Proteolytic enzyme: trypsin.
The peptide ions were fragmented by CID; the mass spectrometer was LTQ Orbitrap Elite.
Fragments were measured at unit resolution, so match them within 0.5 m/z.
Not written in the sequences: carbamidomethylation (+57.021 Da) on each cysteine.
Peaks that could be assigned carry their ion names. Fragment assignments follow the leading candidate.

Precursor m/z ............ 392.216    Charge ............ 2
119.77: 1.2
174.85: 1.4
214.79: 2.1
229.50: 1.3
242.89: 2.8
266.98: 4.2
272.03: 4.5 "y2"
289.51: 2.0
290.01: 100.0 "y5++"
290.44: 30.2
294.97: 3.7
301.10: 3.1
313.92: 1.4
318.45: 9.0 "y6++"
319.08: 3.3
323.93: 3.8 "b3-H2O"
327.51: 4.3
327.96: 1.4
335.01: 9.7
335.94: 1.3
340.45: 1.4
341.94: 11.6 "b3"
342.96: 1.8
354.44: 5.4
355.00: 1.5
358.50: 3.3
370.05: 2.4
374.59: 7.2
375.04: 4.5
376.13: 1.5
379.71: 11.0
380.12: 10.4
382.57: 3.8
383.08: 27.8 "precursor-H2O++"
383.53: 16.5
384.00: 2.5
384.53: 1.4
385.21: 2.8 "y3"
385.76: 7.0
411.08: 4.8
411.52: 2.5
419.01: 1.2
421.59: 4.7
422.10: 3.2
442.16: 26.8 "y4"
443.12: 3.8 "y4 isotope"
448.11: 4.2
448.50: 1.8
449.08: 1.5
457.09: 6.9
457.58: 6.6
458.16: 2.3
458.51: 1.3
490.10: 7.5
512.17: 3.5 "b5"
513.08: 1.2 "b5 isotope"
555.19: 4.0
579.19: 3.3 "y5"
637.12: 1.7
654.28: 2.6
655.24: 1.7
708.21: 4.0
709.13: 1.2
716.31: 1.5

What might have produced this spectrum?
FGHGLPR (98%)

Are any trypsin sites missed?
None were missed.

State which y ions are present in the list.
y2, y3, y4, y5 and y6.

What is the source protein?
phosphoenolpyruvate--protein phosphotransferase (A4A59_00745, A0A154ILG8, Rhizobium leguminosarum), residues 594 to 600; number of other genes with the same peptide: 10.

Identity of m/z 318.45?
The ion y6++ accounts for m/z 318.45: the last 6 residues (GHGLPR), charge 2+.